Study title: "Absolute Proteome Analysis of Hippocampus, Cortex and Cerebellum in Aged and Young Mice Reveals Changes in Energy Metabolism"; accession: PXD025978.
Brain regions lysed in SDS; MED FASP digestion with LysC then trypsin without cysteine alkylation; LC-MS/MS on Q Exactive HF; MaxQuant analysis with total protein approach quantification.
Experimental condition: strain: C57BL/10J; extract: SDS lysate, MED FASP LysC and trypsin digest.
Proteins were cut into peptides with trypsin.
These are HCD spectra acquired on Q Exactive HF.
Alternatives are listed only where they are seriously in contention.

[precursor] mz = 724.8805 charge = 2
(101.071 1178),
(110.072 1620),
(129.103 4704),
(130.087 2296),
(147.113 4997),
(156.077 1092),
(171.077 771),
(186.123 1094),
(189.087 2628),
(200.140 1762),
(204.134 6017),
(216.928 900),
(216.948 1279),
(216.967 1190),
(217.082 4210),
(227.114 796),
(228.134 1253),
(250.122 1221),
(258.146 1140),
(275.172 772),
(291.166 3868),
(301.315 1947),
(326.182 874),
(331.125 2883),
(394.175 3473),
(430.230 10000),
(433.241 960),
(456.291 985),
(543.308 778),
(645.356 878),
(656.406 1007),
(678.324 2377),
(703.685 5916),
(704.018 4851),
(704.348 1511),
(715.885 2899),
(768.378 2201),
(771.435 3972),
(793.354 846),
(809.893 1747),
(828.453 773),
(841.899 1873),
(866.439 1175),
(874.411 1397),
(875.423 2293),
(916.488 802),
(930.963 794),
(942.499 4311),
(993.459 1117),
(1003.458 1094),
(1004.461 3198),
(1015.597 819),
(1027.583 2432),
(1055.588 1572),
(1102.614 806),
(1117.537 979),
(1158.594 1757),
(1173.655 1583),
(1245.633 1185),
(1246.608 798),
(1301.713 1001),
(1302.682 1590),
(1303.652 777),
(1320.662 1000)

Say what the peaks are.
| m/z | ion |
|---|---|
| 147.113 | y1 +K |
| 204.134 | y2 +G |
| 291.166 | y3 +S |
| 394.175 | y4 +C |
| 678.324 | y7 +GNI |
| 793.354 | y8 +D |
| 993.459 | y10 +TV |
| 456.291 | b4 |
| 656.406 | b6 +TV |
| 771.435 | b7 +D |
| 828.453 | b8 +G |
| 942.499 | b9 +N |
| 1055.588 | b10 +I |
| 1158.594 | b11 +C |
| 1245.633 | b12 +S |
| 129.103 | y1-H2O |
| 130.087 | y1-NH3 |
| 186.123 | y2-H2O |
| 874.411 | y9-H2O |
| 227.114 | b2-NH3 |
| 326.182 | b3-NH3 |
| 1027.583 | a10 |

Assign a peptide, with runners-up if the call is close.
SRVITVDGNICSGK
ID confidence: 0.99

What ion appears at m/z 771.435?
m/z 771.435 is assigned as b7, that is, the first 7 residues (SRVITVD), charge 1+.

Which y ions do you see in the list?
y1, y2, y3, y4, y7, y8 and y10.